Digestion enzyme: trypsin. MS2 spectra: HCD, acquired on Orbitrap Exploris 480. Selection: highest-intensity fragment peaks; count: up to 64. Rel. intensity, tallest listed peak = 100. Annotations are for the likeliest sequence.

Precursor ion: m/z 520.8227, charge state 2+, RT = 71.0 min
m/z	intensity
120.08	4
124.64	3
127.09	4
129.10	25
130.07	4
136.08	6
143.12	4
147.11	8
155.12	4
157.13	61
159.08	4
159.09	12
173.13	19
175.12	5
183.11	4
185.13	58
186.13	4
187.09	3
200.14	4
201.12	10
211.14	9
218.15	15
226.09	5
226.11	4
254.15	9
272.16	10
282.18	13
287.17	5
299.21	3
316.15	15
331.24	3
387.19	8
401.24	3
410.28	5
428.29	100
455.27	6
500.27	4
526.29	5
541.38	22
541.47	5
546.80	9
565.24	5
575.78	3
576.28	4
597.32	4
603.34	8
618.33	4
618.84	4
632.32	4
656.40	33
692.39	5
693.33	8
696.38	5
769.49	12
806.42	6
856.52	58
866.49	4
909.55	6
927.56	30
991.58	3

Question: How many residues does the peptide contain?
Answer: 10 amino acid residues.

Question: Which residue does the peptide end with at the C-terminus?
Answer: That is lysine (K).

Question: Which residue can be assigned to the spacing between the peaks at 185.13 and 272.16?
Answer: They sit 87.03 apart, and that matches serine (S) (residue mass 87.03).

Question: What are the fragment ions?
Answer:
147.11	y1
218.15	y2
331.24	y3
428.29	y4
541.38	y5
656.40	y6
769.49	y7
856.52	y8
927.56	y9
185.13	b2
272.16	b3
500.27	b5
129.10	y1-H2O
200.14	y2-H2O
201.12	y2-NH3
410.28	y4-H2O
909.55	y9-H2O
455.27	y9-H2O^2
254.15	b3-H2O
692.39	b7-H2O
157.13	a2
159.08	int(AS)
211.14	int(IP)
282.18	int(PLA)
316.15	int(SLD)
387.19	int(ASLD)

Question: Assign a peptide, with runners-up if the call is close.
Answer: IASLDIPLAK, probability 99%

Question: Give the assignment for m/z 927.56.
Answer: m/z 927.56 represents y9, namely the last 9 residues (ASLDIPLAK), charge 1+.